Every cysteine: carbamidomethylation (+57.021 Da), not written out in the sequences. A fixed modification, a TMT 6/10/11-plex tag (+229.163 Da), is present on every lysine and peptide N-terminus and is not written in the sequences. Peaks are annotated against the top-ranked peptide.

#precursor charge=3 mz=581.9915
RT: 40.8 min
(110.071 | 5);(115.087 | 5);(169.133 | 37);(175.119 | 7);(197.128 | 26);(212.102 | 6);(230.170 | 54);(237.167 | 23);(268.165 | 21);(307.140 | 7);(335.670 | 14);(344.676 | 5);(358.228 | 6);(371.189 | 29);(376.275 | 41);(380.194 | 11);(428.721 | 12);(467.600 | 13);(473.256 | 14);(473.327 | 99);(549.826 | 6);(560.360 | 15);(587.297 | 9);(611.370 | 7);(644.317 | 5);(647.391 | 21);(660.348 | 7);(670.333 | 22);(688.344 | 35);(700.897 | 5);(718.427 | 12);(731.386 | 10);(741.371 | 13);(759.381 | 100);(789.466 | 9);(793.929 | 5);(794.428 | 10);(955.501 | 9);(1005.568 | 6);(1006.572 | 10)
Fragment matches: internal PV-CO 169.13 | internal PV 197.13 | whole tag 230.17 | y2++ 237.17 | internal APV 268.17 | b1+ 358.23 | y1+ 376.28 | b2+ 473.26 | y2+ 473.33 | y3+ 560.36 | b4+ 587.30 | y4+ 647.39 | a5+ 660.35 | b5-H2O+ 670.33 | b5+ 688.34 | y5+ 718.43 | a6+ 731.39 | b6-H2O+ 741.37 | b6+ 759.38 | y6+ 789.47 | b8+ 955.50
Best match: QDGGTAPVAASSPK
Match confidence: 99%
Mass error: -2.4 ppm
Explained intensity: 78%
Source protein: RNA-binding protein 15 (Rbm15, Q0VBL3)
Organism: Mus musculus
Precursor neutral mass: 1742.953 Da
Order taken from the database: P7-V8

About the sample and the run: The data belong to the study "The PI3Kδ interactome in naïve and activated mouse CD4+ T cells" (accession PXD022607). The biological source of the sample is Mus musculus. Recorded for this sample: material: CD4+ T cell blasts; extract: streptavidin affinity purification; mixed: p110δ-AviTag vs control pull-down, unstimulated vs TCR-stimulated. Enzyme: trypsin. These are HCD spectra acquired on Q Exactive Plus.